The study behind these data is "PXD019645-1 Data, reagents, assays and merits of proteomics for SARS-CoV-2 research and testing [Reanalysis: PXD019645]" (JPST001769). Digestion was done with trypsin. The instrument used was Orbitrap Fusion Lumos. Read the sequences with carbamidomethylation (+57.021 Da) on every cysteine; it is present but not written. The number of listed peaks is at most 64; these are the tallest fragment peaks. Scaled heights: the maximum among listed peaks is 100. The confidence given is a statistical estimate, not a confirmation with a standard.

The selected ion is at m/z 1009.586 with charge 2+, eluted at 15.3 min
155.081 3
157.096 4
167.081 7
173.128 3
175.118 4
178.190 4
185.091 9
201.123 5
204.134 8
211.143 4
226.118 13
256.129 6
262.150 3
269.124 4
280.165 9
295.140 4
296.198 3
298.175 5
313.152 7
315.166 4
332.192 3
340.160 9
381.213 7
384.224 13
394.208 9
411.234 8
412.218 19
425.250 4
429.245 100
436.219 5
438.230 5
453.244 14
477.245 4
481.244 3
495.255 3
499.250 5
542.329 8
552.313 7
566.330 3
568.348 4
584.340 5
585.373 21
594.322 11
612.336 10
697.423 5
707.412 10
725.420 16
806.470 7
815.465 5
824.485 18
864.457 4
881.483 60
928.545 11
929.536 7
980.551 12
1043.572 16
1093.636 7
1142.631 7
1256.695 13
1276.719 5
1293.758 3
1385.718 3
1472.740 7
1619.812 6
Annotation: 204.13 y2, 332.19 y3, 429.25 y4, 542.33 y5, 881.48 y9, 980.55 y10, 1093.64 y11, 1293.76 y13, 201.12 b2, 725.42 b8, 315.17 y3-NH3, 411.23 y4-H2O, 412.22 y4-NH3, 864.46 y9-NH3, 1276.72 y13-NH3, 296.20 b3-H2O, 707.41 b8-H2O, 173.13 a2, 697.42 a8, 155.08 PG internal, 157.10 GV internal, 211.14 IP internal, 226.12 PQ internal, 256.13 PGT internal, 269.12 PNG internal, 280.17 SIP-H2O internal, 298.18 SIP internal, 313.15 PGTG internal, 340.16 PNGA internal, 453.24 PNGAI internal, 499.25 PGTGVS internal
Shortlist:
- LSIPGTGVSLLVPNGAIPQGK (90%)
Mods: none
Explained intensity: 60%
Backbone bonds with an ion: 9 of 20
Order not fixed by the main ion series: L1-S2, I3-V8, S9-L10, P13-A16, G20-K21